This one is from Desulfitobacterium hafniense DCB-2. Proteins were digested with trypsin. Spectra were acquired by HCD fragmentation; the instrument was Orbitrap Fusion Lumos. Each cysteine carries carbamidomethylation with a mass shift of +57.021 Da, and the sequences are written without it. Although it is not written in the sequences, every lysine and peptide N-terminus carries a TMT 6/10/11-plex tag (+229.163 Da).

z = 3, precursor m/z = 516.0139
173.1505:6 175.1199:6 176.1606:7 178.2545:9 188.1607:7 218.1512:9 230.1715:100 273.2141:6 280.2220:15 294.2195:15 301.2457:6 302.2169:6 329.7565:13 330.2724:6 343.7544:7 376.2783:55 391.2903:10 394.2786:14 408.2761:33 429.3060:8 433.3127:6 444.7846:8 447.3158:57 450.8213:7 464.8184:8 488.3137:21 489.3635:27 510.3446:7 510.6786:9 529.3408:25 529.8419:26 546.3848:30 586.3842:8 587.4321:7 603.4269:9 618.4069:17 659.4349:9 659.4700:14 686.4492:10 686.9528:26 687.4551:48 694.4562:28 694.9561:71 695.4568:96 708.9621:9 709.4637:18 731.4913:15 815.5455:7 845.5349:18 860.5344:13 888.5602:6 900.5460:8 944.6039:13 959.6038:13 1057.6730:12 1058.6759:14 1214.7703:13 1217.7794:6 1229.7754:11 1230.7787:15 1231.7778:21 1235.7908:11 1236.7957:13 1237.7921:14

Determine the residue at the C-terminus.
Lysine [K].

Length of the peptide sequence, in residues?
The peptide is 7 residues long.

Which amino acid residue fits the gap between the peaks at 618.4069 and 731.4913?
The interval measures 113.0844 and matches leucine or isoleucine (L/I), residue mass 113.0841.

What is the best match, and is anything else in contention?
KVELEIK, near certain

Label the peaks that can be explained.
230.17 is intact tag, 294.22 is b1(2+), 343.75 is b2(2+), 376.28 is y1, 408.28 is b3(2+), 464.82 is b4(2+), 489.36 is y2, 529.34 is b5(2+), 529.84 is b5(2+) M+1, 587.43 is b1, 618.41 is y3, 731.49 is y4, 815.55 is b3, 860.53 is y5, 959.60 is y6, 1057.67 is b5, 1058.68 is b5 M+1

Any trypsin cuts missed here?
Missed cleavage count: 1; located after K1.

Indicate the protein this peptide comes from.
histidine kinase (Dhaf_4049, B8FT43), residues 326 to 332.

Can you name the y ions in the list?
y1, y2, y3, y4, y5 and y6.